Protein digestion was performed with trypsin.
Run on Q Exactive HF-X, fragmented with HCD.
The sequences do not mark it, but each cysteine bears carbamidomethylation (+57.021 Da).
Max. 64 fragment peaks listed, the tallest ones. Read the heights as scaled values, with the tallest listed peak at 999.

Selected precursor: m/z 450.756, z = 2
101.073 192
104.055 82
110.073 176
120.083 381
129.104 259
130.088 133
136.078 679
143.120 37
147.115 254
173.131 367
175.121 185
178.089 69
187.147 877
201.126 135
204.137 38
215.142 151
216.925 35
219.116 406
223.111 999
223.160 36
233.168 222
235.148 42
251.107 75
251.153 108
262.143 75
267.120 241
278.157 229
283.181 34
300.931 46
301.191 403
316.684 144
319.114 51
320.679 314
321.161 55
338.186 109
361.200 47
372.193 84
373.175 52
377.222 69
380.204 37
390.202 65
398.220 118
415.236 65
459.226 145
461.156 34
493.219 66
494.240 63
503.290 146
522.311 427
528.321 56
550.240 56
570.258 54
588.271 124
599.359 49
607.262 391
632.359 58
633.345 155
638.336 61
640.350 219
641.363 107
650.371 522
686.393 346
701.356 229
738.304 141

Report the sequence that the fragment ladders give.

The 2+ precursor ion, m/z 450.756, has neutral mass 899.497 Da.

Here is the y series, read from the C-terminus and starting from water plus a proton (19.018):
y1 147.115: +128.097 = K
y2 262.143: +115.028 = D
y3 390.202: +128.059 = Q
y4 503.290: +113.088 = L/I
y5 640.350: +137.060 = H
Step from the last y ion to MH+: 260.15 = possibly F + L/I

Combined: [260.15 Da]HLQDK. These steps give only the mass of each gap. I and L are not distinguished.

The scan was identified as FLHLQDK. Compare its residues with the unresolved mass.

260.15: FL, 260.152 by calculation
Its calculated mass is 899.487 Da, and the precursor gives 899.497.

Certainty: 99%
Fragment annotation: 101.073 immonium Q | 110.073 immonium H | 120.083 immonium F | 129.104 y1-H2O | 130.088 y1-NH3 | 147.115 y1 | 233.168 a2 | 262.143 y2 | 320.679 y5++ | 372.193 y3-H2O | 373.175 y3-NH3 | 377.222 y6++ | 390.202 y3 | 398.220 b3 | 494.240 internal HLQD | 503.290 y4 | 640.350 y5
Probably mixed in: TLSALNPGK (2+), giving 204.137 y2 | 215.142 b2 | 301.191 y3 | 415.236 y4 | 528.321 y5 | 599.359 y6 | 686.393 y7